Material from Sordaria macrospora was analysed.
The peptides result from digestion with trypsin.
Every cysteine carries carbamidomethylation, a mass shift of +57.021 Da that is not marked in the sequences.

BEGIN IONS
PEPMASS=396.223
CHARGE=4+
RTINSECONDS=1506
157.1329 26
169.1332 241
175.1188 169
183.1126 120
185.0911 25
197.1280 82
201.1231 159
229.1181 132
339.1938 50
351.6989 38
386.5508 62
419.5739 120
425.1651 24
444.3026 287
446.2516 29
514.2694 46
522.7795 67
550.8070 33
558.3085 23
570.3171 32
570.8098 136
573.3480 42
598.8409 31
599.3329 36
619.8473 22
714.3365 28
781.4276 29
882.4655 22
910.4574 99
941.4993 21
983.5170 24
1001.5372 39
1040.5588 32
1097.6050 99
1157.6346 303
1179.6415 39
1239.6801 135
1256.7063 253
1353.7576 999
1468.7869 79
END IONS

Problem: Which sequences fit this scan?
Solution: IDPVIGREEEIRR, 99%

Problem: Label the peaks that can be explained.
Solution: 169.13 is int(PV-CO); 175.12 is y(1)+; 197.13 is int(PV); 201.12 is a(2)+; 229.12 is b(2)+; 339.19 is y(11)++++; 351.70 is y(5)++; 386.55 is y(9)+++; 419.57 is y(10)+++; 444.30 is y(3)+; 514.27 is y(8)-NH3++; 522.78 is y(8)++; 570.32 is y(9)-H2O++; 570.81 is y(9)-NH3++; 573.35 is y(4)+; 619.85 is y(10)-H2O++; 1157.63 is y(9)+; 1239.68 is y(10)-NH3+; 1256.71 is y(10)+; 1353.76 is y(11)+; 1468.79 is y(12)+